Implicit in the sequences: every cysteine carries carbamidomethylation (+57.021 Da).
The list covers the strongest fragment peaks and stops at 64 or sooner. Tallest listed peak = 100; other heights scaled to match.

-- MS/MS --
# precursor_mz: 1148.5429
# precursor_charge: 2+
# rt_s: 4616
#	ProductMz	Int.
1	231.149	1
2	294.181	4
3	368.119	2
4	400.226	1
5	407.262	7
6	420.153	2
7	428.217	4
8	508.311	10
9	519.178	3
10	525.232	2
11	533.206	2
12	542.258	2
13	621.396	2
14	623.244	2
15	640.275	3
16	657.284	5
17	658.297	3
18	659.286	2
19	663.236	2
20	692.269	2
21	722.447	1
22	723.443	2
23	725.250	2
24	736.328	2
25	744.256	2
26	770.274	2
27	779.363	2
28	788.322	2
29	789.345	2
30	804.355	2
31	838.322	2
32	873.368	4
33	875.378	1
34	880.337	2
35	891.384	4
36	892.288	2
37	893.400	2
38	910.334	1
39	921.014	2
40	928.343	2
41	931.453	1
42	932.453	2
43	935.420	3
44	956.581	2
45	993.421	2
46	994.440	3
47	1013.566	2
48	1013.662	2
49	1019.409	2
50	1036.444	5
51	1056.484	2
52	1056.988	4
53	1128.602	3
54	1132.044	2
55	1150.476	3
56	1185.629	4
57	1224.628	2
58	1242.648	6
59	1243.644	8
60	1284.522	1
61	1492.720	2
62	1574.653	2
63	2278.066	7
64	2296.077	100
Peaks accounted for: parent at 2296.08; y4 at 508.31; y12 iso1 at 1243.64; y3 at 407.26; y12 at 1242.65; b9-H2O at 1036.44; b6 at 657.28; b8 at 891.38; b4 at 428.22; y19 2+ iso1 at 1056.99; b8-H2O at 873.37; y2 at 294.18; y11 at 1185.63; y10 at 1128.60; b11-H2O at 1150.48; y5 at 621.40; b7 at 804.36; y19 2+ at 1056.48; b15 at 1574.65; y14 at 1492.72; b5-NH3 at 525.23; b5 at 542.26; y9 at 1013.57; y12-H2O at 1224.63; y6 at 722.45
ID: AINENDFSYGGN[Deamidated]GYATLTLFK
How sure: confident
PTMs: deamidation on N12 | Elemental formula: C104H150N24O35 | Mass error: +0.7 ppm | Backbone bonds with an ion: 15 of 20 | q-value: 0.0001 | Measured neutral mass: 2295.071 Da

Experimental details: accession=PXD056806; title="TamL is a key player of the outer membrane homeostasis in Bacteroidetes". The sample was prepared from Flavobacterium johnsoniae. Conditions of this sample: medium: CYE medium. Proteolytic enzyme: trypsin. The data come from timsTOF Pro.